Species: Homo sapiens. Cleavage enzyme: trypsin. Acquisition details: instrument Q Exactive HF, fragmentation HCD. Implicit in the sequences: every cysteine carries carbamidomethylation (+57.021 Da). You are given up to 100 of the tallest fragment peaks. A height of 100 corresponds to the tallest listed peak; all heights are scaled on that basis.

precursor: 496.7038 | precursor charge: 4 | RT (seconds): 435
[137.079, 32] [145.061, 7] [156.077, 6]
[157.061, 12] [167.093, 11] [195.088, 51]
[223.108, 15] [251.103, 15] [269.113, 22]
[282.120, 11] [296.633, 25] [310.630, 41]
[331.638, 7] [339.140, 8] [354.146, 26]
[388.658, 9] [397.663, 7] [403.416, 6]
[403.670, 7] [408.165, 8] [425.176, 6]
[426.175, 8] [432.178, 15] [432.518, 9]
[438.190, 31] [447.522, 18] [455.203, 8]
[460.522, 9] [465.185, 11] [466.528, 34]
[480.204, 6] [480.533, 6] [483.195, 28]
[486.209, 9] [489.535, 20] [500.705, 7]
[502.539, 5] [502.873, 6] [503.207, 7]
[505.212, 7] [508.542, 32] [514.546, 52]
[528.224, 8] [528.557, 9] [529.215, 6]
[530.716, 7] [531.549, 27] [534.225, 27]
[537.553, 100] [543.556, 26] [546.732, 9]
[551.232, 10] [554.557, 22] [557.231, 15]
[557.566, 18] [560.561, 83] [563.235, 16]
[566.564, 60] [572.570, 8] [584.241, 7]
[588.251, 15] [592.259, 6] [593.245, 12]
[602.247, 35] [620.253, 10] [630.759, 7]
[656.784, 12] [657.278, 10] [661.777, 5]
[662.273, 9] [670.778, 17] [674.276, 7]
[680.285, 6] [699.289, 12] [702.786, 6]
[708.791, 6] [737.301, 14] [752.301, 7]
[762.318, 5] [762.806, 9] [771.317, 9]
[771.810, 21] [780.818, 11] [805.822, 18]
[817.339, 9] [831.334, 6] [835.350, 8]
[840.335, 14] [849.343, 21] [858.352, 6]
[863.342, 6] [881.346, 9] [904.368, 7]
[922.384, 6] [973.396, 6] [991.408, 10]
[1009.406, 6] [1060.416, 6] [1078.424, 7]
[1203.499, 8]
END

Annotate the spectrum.
269.113 is y2 +YS, 195.088 is b2 +HG, 282.120 is b3 +S, 339.140 is b4 +G, 426.175 is b5 +S, 483.195 is b6 +G, 620.253 is b7 +H, 310.630 is b7²⁺, 354.146 is b8²⁺ +S, 397.663 is b9²⁺ +S, 881.346 is b10 +S, 1203.499 is b13 +HGQ, 602.247 is b13²⁺, 670.778 is b14²⁺ +H, 447.522 is b14³⁺, 699.289 is b15²⁺ +G, 466.528 is b15³⁺, 771.317 is b17²⁺ +SG, 514.546 is b17³⁺, 543.556 is b18³⁺ +S, 858.352 is b19²⁺ +S, 572.570 is b19³⁺, 251.103 is y2-H2O, 408.165 is b5-H2O, 465.185 is b6-H2O, 388.658 is b9-H2O²⁺, 863.342 is b10-H2O, 432.178 is b10-H2O²⁺, 500.705 is b11-H2O²⁺, 529.215 is b12-H2O²⁺, 593.245 is b13-H2O²⁺, 661.777 is b14-H2O²⁺, 662.273 is b14-NH3²⁺, 762.318 is b17-H2O²⁺, 762.806 is b17-NH3²⁺, 805.822 is b18-H2O²⁺, 849.343 is b19-H2O²⁺, 167.093 is a2, 455.203 is a6, 592.259 is a7, 145.061 is internal-GS

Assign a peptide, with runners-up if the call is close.
* HGSGSGHSSSHGQHGSGSSYS, 0.99

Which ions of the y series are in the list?
y2.

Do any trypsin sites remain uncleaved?
Count: 0.

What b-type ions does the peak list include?
b2, b3, b4, b5, b6, b7, b8, b9, b10, b13, b14, b15, b17, b18 and b19.

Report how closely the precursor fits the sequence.
Calculated m/z: 496.7036; error: +0.5 ppm.